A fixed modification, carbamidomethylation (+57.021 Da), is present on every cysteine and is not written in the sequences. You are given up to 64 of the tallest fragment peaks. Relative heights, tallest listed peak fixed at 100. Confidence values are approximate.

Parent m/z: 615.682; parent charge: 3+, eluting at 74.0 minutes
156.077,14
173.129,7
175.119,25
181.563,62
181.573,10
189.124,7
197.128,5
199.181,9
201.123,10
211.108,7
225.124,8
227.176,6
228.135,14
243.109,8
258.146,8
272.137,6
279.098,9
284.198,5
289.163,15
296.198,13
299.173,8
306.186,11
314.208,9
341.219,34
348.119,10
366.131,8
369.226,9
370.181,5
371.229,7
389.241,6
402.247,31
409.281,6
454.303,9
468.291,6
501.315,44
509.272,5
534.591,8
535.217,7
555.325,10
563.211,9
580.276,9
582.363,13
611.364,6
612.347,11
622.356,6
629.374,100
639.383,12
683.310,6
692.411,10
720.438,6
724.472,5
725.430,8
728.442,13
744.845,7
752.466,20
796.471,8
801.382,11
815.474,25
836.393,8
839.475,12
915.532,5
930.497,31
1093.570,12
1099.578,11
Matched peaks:
- 175.119: y1+
- 289.163: y2+
- 402.247: y3+
- 501.315: y4+
- 629.374: y5+
- 728.442: y6+
- 815.474: y7+
- 930.497: y8+
- 1093.570: y9+
- 341.219: b3+
- 454.303: b4+
- 582.363: b5+
- 639.383: b6+
- 752.466: b7+
- 915.532: b8+
- 272.137: y2-NH3+
- 612.347: y5-NH3+
- 622.356: b6-NH3+
- 1099.578: b10-H2O+
- 724.472: a7+
- 228.135: int. GK(ac)
- 279.098: int. YD
- 284.198: int. K(ac)L
- 299.173: int. LQG
- 348.119: int. YDS-H2O
- 366.131: int. YDS
Peptide matches:
* IGK(ac)LQGLYDSVQVINR	moderate, 75%
* (ac)-IGKLQGLYDSVQVINR	very weak, 20%
The doubt is over which residue is modified.
Source protein: THO complex subunit MFT1 (MFT1, P33441)
Location: 121-136
Species: Saccharomyces cerevisiae

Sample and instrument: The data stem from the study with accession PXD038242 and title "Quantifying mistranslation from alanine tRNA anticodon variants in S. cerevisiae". The sample material stems from Saccharomyces cerevisiae. Conditions of this sample: material: cells; medium: medium lacking leucine and uracil. Digestion enzyme: trypsin. The measurements used Orbitrap Eclipse as the mass spectrometer and HCD for fragmentation.